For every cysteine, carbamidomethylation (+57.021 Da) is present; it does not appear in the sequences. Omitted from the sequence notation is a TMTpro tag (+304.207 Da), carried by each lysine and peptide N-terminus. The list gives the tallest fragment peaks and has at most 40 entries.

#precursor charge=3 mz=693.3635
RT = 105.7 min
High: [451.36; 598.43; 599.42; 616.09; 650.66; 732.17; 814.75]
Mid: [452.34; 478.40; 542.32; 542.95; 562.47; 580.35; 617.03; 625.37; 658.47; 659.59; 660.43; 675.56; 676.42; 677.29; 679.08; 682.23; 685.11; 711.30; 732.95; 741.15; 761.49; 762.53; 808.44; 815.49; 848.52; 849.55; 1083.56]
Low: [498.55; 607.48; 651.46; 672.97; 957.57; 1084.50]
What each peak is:
451.36 y1 +K
598.43 y2 +F
761.49 y3 +Y
848.52 y4 +S
498.55 y5++ +F
562.47 y6++ +Q
808.44 b5
478.40 b6++ +F
1083.56 b7 +Q
542.32 b7++
616.09 b8++ +F
659.59 b9++ +S
741.15 b10++ +Y
814.75 b11++ +F
580.35 y2-H2O
676.42 b4-NH3
650.66 b9-H2O++
732.17 b10-H2O++
452.34 y1 13C
599.42 y2 13C
762.53 y3 13C
849.55 y4 13C
1084.50 b7 13C
Likeliest peptide: DSSVDFQFSYFK
Confidence: 99%
Mods: only the fixed ones | Chemical formula: C85[13C]14H142N16[15N]4O28 | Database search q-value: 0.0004 | From protein: Complement component C9 (C9, Q62930) | Precursor neutral mass: 2077.069 Da | Order taken from the database: D1-D5

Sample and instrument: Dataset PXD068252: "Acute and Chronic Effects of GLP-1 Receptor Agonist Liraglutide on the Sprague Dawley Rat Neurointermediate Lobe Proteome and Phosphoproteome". Origin (species): Rattus norvegicus. Cleavage enzyme: trypsin. Precursors were fragmented using CID; instrument: Orbitrap Fusion Lumos. The fragment scans are low resolution (about ±0.5 m/z).